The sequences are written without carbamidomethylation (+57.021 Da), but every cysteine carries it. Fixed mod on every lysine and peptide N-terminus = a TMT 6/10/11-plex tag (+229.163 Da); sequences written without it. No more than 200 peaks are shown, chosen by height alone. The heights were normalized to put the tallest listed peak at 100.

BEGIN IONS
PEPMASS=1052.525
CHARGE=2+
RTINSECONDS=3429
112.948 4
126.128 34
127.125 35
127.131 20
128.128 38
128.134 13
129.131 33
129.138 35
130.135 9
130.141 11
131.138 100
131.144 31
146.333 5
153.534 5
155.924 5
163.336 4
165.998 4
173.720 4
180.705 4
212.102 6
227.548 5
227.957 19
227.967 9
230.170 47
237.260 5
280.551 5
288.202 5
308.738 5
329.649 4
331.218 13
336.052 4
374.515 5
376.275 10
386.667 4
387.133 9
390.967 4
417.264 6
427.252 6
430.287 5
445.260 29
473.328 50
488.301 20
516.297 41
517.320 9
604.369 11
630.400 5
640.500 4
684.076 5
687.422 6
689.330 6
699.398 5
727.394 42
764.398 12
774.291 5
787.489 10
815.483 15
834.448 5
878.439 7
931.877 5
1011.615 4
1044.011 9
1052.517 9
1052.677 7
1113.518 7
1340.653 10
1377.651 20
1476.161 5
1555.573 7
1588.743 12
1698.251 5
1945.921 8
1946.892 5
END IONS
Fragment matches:
* 376.275 = y1
* 473.328 = y2
* 604.369 = y3
* 764.398 = y4
* 878.439 = y5
* 1377.651 = y9
* 689.330 = y9 2+
* 1588.743 = y11
* 331.218 = b1
* 445.260 = b2
* 516.297 = b3
* 727.394 = b5
* 1113.518 = b8
* 1340.653 = b10
* 427.252 = b2-H2O
* 417.264 = a2
* 488.301 = a3
* 699.398 = a5
* 1044.011 = parent-NH3 2+
* 1052.517 = parent 2+
* 212.102 = int PN
* 387.133 = int PCE
* 774.291 = int PCELNC
* 230.170 = cleaved tag
* 126.128 = reporter ion
* 127.125 = reporter ion
* 127.131 = reporter ion
* 128.128 = reporter ion
* 128.134 = reporter ion
* 129.131 = reporter ion
* 129.138 = reporter ion
* 130.135 = reporter ion
* 130.141 = reporter ion
* 131.138 = reporter ion
* 131.144 = reporter ion
Putative peptide: TNAPNPCELNCMPK
Estimated confidence: 99%
Monoisotopic mass: 2103.0317 Da
Explained intensity: 77%
Cleavages seen: 10 of 13
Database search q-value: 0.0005
Peptide ends: one end was not made by the enzyme
Order taken from the database: P4-N5, P6-E8

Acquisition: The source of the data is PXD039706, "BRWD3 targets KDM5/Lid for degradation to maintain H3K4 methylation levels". Organism of origin: Drosophila melanogaster. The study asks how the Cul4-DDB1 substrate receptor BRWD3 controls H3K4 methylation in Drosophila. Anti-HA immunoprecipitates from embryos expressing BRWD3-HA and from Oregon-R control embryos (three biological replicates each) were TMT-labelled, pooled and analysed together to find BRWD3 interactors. Experimental condition: material: embryos; time: 18-24 h after egg laying; extract: anti-HA immunoprecipitation; mixed conditions: BRWD3-HA IP and Oregon-R control IP, 3 replicates each. Enzyme: trypsin. Spectra were recorded on Orbitrap Fusion using HCD fragmentation.